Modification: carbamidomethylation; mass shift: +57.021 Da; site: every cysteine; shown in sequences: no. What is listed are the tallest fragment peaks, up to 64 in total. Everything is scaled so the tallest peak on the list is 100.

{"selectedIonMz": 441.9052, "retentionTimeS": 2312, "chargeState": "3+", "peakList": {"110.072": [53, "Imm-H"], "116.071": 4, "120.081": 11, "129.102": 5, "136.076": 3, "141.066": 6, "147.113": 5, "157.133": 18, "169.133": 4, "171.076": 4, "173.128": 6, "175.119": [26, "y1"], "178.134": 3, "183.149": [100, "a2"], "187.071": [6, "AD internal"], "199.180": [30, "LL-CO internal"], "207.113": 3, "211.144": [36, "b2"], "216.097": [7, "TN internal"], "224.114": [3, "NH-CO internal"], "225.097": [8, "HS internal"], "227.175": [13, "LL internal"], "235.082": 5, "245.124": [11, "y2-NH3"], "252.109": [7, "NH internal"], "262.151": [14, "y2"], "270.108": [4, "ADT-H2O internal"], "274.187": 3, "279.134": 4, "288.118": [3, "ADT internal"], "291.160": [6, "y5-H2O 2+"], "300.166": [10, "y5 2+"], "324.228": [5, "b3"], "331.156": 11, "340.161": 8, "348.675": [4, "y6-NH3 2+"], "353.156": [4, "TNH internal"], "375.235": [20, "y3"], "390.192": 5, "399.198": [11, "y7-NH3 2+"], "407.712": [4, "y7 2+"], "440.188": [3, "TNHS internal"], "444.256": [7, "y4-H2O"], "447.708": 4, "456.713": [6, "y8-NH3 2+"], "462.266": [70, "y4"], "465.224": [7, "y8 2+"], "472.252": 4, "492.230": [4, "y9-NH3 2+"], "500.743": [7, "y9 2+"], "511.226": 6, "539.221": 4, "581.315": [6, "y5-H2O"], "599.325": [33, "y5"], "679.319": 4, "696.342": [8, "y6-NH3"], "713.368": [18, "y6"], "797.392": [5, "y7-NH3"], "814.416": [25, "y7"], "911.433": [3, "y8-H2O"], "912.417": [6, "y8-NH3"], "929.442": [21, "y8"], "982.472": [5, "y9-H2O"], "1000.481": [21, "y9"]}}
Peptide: PLLADTNHSLSR
Est. probability: 99%
Modifications: none
Formula: C56H94N18O19
Calculated monoisotopic mass: 1322.6943 Da
Share of listed intensity explained: 83%
Backbone bonds with an ion: 10 of 11
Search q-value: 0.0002
Cleavage: one end was not made by the enzyme

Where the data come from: The sample was obtained from Saccharomyces cerevisiae. Baker's yeast strains (wild type, RPN4 deletion, and reduced-proteasome PRE1 promoter mutant) were exposed briefly to ethanol. The proteomes were compared to see how the ubiquitin-proteasome system and Rpn4 shape the ethanol stress response. Peptides were generated by digestion with trypsin. Spectra were acquired on Q Exactive HF.